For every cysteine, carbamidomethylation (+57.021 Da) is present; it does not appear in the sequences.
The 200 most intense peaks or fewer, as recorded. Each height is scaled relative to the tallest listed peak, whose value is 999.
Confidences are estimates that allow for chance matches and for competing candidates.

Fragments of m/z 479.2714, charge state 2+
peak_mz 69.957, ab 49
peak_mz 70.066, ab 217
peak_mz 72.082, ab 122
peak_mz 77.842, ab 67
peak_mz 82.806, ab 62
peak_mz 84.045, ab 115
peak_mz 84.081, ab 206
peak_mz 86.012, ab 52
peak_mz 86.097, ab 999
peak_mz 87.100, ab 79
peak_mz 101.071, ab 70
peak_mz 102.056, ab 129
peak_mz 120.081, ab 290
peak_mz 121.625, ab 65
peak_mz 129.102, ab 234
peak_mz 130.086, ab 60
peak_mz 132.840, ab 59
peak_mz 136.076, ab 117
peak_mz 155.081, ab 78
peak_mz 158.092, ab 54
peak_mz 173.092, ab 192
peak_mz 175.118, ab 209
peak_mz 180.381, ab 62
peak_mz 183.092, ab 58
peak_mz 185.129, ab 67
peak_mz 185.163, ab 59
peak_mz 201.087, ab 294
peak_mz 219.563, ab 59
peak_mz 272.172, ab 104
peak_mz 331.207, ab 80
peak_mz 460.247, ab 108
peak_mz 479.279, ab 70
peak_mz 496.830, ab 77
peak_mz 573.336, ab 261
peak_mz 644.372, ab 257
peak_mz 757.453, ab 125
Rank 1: AEIAIEVGR (0.99)
Modifications: none
Formula: C41H72N12O14
Theoretical neutral mass: 956.5291 Da
Precursor mass error: -0.9 ppm
Explained intensity: 59%
From protein: Pre-mRNA-splicing factor (ASPBRDRAFT_49832, A0A1L9UYQ1)
Protein positions: 536-544
Neutral mass: 956.528 Da
Stretches of unproven order: A1-E2, V7-G8
Peak identities:
m/z 72.08: Imm-V
m/z 84.05: Imm-E-H2O
m/z 86.10: Imm-L/I
m/z 87.10: Imm-L/I isotope
m/z 102.06: Imm-E
m/z 158.09: y1-NH3+
m/z 173.09: a2+
m/z 175.12: y1+
m/z 185.13: int. IA
m/z 201.09: b2+
m/z 331.21: y3+
m/z 460.25: y4+
m/z 573.34: y5+
m/z 644.37: y6+
m/z 757.45: y7+

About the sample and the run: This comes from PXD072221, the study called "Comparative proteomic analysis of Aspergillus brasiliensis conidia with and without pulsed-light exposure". The sample material stems from Aspergillus brasiliensis CBS 101740. Sample conditions: strain: CBS 101740; material: conidia; treatment: pulsed light; dose: 1.24 J/cm2. enzyme=trypsin. Note that the instrument was Q Exactive HF.